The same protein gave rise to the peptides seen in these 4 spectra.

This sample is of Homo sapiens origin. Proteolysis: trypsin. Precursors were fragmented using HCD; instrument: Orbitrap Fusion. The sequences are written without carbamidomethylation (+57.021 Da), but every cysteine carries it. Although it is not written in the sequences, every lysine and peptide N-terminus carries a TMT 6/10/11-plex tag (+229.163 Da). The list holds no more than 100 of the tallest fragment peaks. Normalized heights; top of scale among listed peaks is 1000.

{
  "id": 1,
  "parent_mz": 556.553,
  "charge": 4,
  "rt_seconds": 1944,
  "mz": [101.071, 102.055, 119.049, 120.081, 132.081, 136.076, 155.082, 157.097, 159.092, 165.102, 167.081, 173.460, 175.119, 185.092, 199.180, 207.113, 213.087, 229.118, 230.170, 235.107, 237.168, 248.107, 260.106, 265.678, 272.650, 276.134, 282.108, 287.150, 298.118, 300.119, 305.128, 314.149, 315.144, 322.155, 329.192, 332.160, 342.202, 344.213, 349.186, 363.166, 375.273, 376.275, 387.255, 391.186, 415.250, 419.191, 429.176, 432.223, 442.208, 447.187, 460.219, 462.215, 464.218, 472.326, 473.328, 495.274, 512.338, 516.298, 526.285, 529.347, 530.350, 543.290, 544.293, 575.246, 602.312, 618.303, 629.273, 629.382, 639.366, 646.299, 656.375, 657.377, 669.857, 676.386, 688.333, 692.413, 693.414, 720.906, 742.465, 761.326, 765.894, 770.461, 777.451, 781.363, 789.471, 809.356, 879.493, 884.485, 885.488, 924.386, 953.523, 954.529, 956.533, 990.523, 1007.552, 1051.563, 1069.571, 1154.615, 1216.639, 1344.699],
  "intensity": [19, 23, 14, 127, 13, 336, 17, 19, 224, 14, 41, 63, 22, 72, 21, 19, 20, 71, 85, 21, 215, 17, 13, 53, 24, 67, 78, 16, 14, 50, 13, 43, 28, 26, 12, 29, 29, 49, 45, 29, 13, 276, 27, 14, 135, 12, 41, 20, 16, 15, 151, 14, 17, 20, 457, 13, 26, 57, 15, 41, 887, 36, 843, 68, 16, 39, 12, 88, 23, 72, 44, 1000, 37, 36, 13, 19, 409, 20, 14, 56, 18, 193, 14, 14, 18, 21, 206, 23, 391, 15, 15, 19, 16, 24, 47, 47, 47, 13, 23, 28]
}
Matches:
#1 NAELIDPSFQWYGPK [0.99]
Explained peaks: {"Q immonium": 101.071, "E immonium": 102.055, "F immonium": 120.081, "Y immonium": 136.076, "GP internal": 155.082, "PS-CO internal": 157.097, "W immonium": 159.092, "PS-H2O internal": 167.081, "PS internal": 185.092, "SF-CO internal": 207.113, "DP internal": 213.087, "ID internal": 229.118, "cleaved tag": 230.170, "SF internal": 235.107, "y2^2": 237.168, "y3^2": 265.678, "FQ internal": 276.134, "DPS-H2O internal": 282.108, "QW-CO internal": 287.150, "DPS internal": 300.119, "PSF-H2O internal": 314.149, "QW internal": 315.144, "PSF internal": 332.160, "LID internal": 342.202, "b1": 344.213, "SFQ internal": 363.166, "y1": 376.275, "a2": 387.255, "b2": 415.250, "DPSF internal": 447.187, "PSFQ internal": 460.219, "FQW internal": 462.215, "y2": 473.328, "y3-H2O": 512.338, "a3": 516.298, "b3-H2O": 526.285, "y3": 530.350, "b3": 544.293, "a4": 629.382, "b4-H2O": 639.366, "PSFQW internal": 646.299, "b4": 657.377, "y9^2": 669.857, "y4-NH3": 676.386, "y4": 693.414, "a5": 742.465, "b5": 770.461, "PSFQWY internal": 809.356, "y5": 879.493, "b6": 885.488, "y6-NH3": 990.523, "y6": 1007.552, "b8-H2O": 1051.563, "b8": 1069.571, "y7": 1154.615, "b9": 1216.639, "b10": 1344.699}

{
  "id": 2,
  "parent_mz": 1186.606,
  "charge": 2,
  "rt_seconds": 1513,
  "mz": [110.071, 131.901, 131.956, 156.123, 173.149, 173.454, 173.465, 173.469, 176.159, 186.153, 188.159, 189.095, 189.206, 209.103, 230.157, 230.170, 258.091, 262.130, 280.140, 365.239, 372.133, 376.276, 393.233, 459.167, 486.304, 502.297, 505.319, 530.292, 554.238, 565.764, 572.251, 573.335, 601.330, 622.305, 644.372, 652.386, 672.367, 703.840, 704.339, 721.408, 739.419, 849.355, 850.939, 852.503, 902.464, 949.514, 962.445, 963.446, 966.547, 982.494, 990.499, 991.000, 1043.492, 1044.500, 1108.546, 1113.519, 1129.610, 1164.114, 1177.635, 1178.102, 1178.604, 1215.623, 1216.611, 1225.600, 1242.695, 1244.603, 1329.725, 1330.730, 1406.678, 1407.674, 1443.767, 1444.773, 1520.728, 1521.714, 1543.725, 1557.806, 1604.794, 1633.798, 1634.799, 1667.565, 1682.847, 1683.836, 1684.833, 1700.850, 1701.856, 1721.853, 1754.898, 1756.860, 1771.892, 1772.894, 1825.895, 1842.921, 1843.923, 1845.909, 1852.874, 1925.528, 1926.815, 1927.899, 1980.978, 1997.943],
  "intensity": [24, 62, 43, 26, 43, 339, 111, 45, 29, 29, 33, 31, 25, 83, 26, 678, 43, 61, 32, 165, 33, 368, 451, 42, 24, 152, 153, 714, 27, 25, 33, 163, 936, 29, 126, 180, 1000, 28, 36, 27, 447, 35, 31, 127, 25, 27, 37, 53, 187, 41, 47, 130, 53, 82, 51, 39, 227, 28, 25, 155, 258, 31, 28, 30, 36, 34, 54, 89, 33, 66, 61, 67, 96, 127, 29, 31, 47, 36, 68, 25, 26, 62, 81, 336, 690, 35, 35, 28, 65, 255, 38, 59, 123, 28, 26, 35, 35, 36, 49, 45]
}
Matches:
#1 YHAAPCNSIYNISFEK [0.99]
Explained peaks: {"H immonium": 110.071, "HA internal": 209.103, "cleaved tag": 230.170, "PC internal": 258.091, "HAA internal": 280.140, "a1": 365.239, "PCN internal": 372.133, "y1": 376.276, "b1": 393.233, "PCNS internal": 459.167, "a2": 502.297, "y2": 505.319, "b2": 530.292, "b8^2": 565.764, "PCNSI internal": 572.251, "a3": 573.335, "b3": 601.330, "b9^2": 622.305, "a4": 644.372, "y3": 652.386, "b4": 672.367, "b10^2": 703.840, "b10^2 isotope": 704.339, "y4-H2O": 721.408, "y4": 739.419, "y5": 852.503, "y6-NH3": 949.514, "y6": 966.547, "y15^2": 990.499, "b7": 1043.492, "y7": 1129.610, "parent-NH3^2": 1178.102, "parent-NH3^2 isotope": 1178.604, "b9-H2O": 1225.600, "y8": 1242.695, "y9": 1329.725, "b10": 1406.678, "y10": 1443.767, "y10 isotope": 1444.773, "b11": 1520.728, "b12": 1633.798, "b12 isotope": 1634.799, "y12-H2O": 1682.847, "y12-NH3": 1683.836, "y12-NH3 isotope": 1684.833, "y12": 1700.850, "y13": 1771.892, "y14-NH3": 1825.895, "y14": 1842.921, "y14 isotope": 1843.923}

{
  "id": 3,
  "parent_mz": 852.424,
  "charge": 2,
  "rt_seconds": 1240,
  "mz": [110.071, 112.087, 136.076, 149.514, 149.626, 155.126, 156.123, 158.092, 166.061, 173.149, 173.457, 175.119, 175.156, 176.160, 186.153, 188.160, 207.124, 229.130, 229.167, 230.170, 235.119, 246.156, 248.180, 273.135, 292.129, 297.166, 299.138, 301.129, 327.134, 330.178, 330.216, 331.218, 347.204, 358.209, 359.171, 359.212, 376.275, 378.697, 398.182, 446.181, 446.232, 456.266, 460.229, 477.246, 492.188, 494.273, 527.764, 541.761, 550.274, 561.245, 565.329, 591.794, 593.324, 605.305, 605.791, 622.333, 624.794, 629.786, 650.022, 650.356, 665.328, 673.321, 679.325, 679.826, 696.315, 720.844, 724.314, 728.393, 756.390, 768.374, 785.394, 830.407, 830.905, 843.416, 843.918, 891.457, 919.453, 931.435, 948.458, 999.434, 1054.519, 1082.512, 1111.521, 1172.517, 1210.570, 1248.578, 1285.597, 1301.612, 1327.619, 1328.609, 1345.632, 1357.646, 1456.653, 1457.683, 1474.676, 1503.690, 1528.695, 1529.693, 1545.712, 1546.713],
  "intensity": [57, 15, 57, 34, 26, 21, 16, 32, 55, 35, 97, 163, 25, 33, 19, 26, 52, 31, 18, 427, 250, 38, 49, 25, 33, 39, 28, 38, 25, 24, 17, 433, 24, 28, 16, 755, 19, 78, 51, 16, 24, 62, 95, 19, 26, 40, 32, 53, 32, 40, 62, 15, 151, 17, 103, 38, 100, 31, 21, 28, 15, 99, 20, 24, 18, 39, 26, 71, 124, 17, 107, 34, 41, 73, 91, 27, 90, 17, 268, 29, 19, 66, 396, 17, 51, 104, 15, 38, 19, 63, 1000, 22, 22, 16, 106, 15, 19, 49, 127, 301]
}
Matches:
#1 EPHYYYQFTAR [0.99]
Explained peaks: {"H immonium": 110.071, "R-NH3 immonium": 112.087, "Y immonium": 136.076, "y1-NH3": 158.092, "y1": 175.119, "PH-CO internal": 207.124, "y2-NH3": 229.130, "cleaved tag": 230.170, "PH internal": 235.119, "y2": 246.156, "HY-CO internal": 273.135, "YQ internal": 292.129, "YY-CO internal": 299.138, "HY internal": 301.129, "YY internal": 327.134, "y3-NH3": 330.178, "a1": 331.218, "y3": 347.204, "b1": 359.212, "PHY internal": 398.182, "b2": 456.266, "b5^2": 460.229, "y4-NH3": 477.246, "y4": 494.273, "b6^2": 541.761, "PHYY internal": 561.245, "a3": 565.329, "b3": 593.324, "y5-NH3": 605.305, "b7^2": 605.791, "y5": 622.333, "y9^2": 624.794, "y10^2": 673.321, "b8^2": 679.325, "b8^2 isotope": 679.826, "b9-H2O^2": 720.844, "PHYYY internal": 724.314, "a4": 728.393, "b4": 756.390, "y6-NH3": 768.374, "y6": 785.394, "parent-H2O^2": 843.416, "parent-H2O^2 isotope": 843.918, "a5": 891.457, "b5": 919.453, "y7-NH3": 931.435, "y7": 948.458, "a6": 1054.519, "b6": 1082.512, "y8": 1111.521, "b7": 1210.570, "y9": 1248.578, "y10-H2O": 1327.619, "y10-NH3": 1328.609, "y10": 1345.632, "b8": 1357.646}

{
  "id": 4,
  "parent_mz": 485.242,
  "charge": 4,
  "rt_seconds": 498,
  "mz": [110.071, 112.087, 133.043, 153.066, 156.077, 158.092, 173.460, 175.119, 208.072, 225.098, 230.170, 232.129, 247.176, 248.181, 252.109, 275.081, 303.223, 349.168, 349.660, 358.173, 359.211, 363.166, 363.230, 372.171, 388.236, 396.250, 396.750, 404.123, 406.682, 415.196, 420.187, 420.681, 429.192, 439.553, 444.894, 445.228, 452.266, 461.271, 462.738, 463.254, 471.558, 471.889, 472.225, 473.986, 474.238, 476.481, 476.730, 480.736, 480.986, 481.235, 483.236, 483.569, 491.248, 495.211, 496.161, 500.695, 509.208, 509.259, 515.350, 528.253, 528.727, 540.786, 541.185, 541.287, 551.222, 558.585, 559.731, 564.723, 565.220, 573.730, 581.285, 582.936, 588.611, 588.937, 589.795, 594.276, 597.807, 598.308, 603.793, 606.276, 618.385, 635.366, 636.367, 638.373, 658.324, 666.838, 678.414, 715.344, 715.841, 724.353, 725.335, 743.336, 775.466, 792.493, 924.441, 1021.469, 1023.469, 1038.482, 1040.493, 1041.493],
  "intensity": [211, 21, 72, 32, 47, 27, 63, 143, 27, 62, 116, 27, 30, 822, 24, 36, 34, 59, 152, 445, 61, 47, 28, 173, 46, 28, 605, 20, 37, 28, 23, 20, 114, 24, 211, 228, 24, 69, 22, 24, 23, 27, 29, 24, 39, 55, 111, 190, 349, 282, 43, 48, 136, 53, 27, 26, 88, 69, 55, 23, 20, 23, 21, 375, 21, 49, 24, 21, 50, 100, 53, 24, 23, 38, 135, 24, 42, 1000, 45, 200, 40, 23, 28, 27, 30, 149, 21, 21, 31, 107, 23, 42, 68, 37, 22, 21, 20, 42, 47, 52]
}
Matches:
#1 CTDHNCEPYKR [0.99]
Explained peaks: {"H immonium": 110.071, "R-NH3 immonium": 112.087, "C(cam) immonium": 133.043, "y1-NH3": 158.092, "y1": 175.119, "cleaved tag": 230.170, "HN internal": 252.109, "NC internal": 275.081, "b4-H2O^2": 363.166, "b4^2": 372.171, "y4-NH3^2": 388.236, "y4^2": 396.750, "NCE internal": 404.123, "b5-H2O^2": 420.187, "b5-NH3^2": 420.681, "b5^2": 429.192, "y8^3": 444.894, "y8^3 isotope": 445.228, "y5-H2O^2": 452.266, "y5^2": 461.271, "a2": 463.254, "parent-H2O^4": 480.736, "parent-NH3^4": 480.986, "parent-NH3^4 isotope": 481.235, "y9^3": 483.236, "y9^3 isotope": 483.569, "b2": 491.248, "b6-NH3^2": 500.695, "b6^2": 509.208, "y2-NH3": 515.350, "HNCE internal": 541.185, "y6^2": 541.287, "b7-H2O^2": 564.723, "b7-NH3^2": 565.220, "b7^2": 573.730, "b10^3": 588.611, "y7-NH3^2": 589.795, "y7^2": 598.308, "b3": 606.276, "PYK internal": 618.385, "y8-NH3^2": 658.324, "y8^2": 666.838, "y3-NH3": 678.414, "y9-H2O^2": 715.344, "y9-NH3^2": 715.841, "y9^2": 724.353, "b4": 743.336, "y4-NH3": 775.466, "y4": 792.493}

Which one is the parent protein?
Zona pellucida-binding protein 1 (ZPBP, Q9BS86).

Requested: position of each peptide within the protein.
NAELIDPSFQWYGPK (92-106), EPHYYYQFTAR (166-176), YHAAPCNSIYNISFEK (177-192), CTDHNCEPYKR (248-258).

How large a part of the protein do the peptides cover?
53 of 351 amino acid residues (15%).